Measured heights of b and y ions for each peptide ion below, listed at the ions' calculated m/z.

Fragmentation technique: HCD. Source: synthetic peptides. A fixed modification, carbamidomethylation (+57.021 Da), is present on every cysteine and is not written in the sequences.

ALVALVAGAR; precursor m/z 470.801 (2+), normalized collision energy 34
175.1190 | 18.0 y1
185.1284 | 69.0 b2
284.1969 | 44.0 b3
303.1775 | 20.0 y3
355.2340 | 19.0 b4
374.2146 | 39.0 y4
468.3181 | 4.0 b5
473.2831 | 56.0 y5
586.3671 | 57.0 y6
657.4042 | 100.0 y7
756.4727 | 61.0 y8

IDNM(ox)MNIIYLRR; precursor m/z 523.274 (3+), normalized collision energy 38
175.1190 | 100.0 y1
229.1183 | 38.7 b2
304.1874 | 9.7 y4++
331.2201 | 6.5 y2
343.1612 | 12.9 b3
360.7294 | 16.1 y5++
417.2714 | 19.4 y6++
444.3041 | 6.5 y3
474.2929 | 58.1 y7++
539.8131 | 80.7 y8++
607.3674 | 22.6 y4
613.3308 | 16.1 y9++
670.3523 | 41.9 y10++
720.4515 | 22.6 y5
727.8658 | 54.8 y11++
735.2800 | 3.2 b6
833.5356 | 6.5 y6
947.5785 | 12.9 y7
1078.6190 | 6.5 y8

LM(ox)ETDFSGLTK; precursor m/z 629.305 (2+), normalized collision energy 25
147.1128 | 4.3 y1
248.1605 | 8.7 y2
261.1267 | 39.1 b2
390.1693 | 11.6 b3
418.2660 | 4.3 y4
491.2170 | 2.9 b4
505.2980 | 7.2 y5
572.7632 | 34.8 y10++
606.2440 | 2.9 b5
652.3665 | 11.6 y6
767.3934 | 15.9 y7
868.4411 | 29.0 y8
997.4836 | 100.0 y9
1144.5190 | 5.8 y10

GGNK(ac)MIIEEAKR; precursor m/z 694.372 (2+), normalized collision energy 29
175.1190 | 22.0 y1
229.0931 | 8.0 b3
303.2139 | 6.0 y2
374.2510 | 12.0 y3
399.1987 | 44.0 b4
429.7558 | 1.0 y7++
495.2761 | 1.0 y8++
503.2936 | 18.0 y4
530.2391 | 23.0 b5
580.3288 | 24.0 y9++
632.3362 | 48.0 y5
637.3503 | 14.0 y10++
643.3232 | 17.0 b6
665.8610 | 8.0 y11++
745.4203 | 95.0 y6
756.4073 | 5.0 b7
858.5043 | 100.0 y7
989.5448 | 92.0 y8
1159.6504 | 9.0 y9
1213.6245 | 6.0 b11

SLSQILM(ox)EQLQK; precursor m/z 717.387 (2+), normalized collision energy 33
147.1128 | 25.0 y1
201.1234 | 78.0 b2
275.1714 | 19.0 y2
288.1554 | 10.0 b3
388.2554 | 25.0 y3
396.6996 | 2.0 y6++
416.2140 | 21.0 b4
453.2417 | 6.0 y7++
509.7837 | 4.0 y8++
516.3140 | 18.0 y4
529.2980 | 14.0 b5
617.3290 | 2.0 y10++
642.3821 | 2.0 b6
645.3566 | 29.0 y5
789.4175 | 2.0 b7
792.3920 | 54.0 y6
905.4761 | 100.0 y7
918.4601 | 1.0 b8
1018.5601 | 51.0 y8
1146.6188 | 10.0 y9
1233.6508 | 24.0 y10

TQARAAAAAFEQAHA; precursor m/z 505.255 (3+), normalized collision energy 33
227.1139 | 100.0 y2
230.1135 | 7.0 b2
264.6481 | 4.0 b5++
298.1510 | 34.0 y3
300.1666 | 8.0 b6++
301.1506 | 3.0 b3
335.6852 | 13.0 b7++
351.6639 | 17.0 y6++
371.2037 | 10.0 b8++
387.1825 | 2.0 y7++
406.7223 | 3.0 b9++
426.2096 | 29.0 y4
457.2518 | 3.0 b4
528.2889 | 10.0 b5
555.2521 | 60.0 y5
599.3260 | 15.0 b6
607.3073 | 36.0 y12++
670.3631 | 33.0 b7
702.3206 | 49.0 y6
712.8551 | 2.0 b14++
741.4002 | 50.0 b8
773.3577 | 19.0 y7
812.4373 | 43.0 b9
844.3948 | 6.0 y8
959.5057 | 6.0 b10
986.4690 | 2.0 y10
1216.6069 | 2.0 b12

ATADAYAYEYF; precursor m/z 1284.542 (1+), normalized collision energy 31
166.0863 | 18.3 y1
173.0921 | 35.0 b2
244.1292 | 18.3 b3
329.1496 | 75.0 y2
359.1561 | 100.0 b4
430.1932 | 91.7 b5
593.2566 | 75.0 b6
664.2937 | 88.3 b7
827.3570 | 20.0 b8

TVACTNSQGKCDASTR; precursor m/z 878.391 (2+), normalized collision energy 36
201.1234 | 88.0 b2
272.1605 | 15.0 b3
363.1987 | 13.0 y3
434.2358 | 100.0 y4
549.2627 | 14.0 y5
709.2933 | 62.0 y6
734.3138 | 17.0 b7
778.3330 | 20.0 y14++
837.3883 | 16.0 y7
894.4098 | 89.0 y8
1022.4684 | 16.0 y9
1109.5004 | 72.0 y10
1223.5433 | 47.0 y11
1324.5909 | 18.0 y12

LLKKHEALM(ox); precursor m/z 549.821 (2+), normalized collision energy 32
166.0532 | 100.0 y1
227.1754 | 15.0 b2
242.1863 | 7.0 b4++
279.1373 | 30.0 y2
350.1744 | 5.0 y3
355.2704 | 2.0 b3
375.2371 | 2.0 b6++
410.7556 | 20.0 b7++
436.7366 | 39.0 y7++
467.2976 | 34.0 b8++
479.2170 | 4.0 y4
483.3653 | 7.0 b4
493.2786 | 44.0 y8++
616.2759 | 24.0 y5
620.4243 | 3.0 b5
744.3709 | 30.0 y6
749.4669 | 11.0 b6
820.5040 | 28.0 b7
872.4658 | 50.0 y7
933.5880 | 24.0 b8
985.5499 | 7.0 y8

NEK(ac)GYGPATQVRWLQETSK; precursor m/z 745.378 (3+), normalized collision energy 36
147.1128 | 68.0 y1
234.1448 | 74.0 y2
244.0928 | 42.0 b2
335.1925 | 75.0 y3
414.1983 | 71.0 b3
464.2351 | 29.0 y4
592.2937 | 25.0 y5
688.3701 | 26.0 y11++
705.3777 | 10.0 y6
772.4150 | 68.0 y13++
800.9257 | 100.0 y14++
882.4574 | 53.0 y15++
891.4570 | 14.0 y7
910.9681 | 87.0 y16++
996.0209 | 27.0 y17++
1047.5582 | 33.0 y8
1146.6266 | 17.0 y9
1274.6852 | 14.0 y10
1375.7328 | 27.0 y11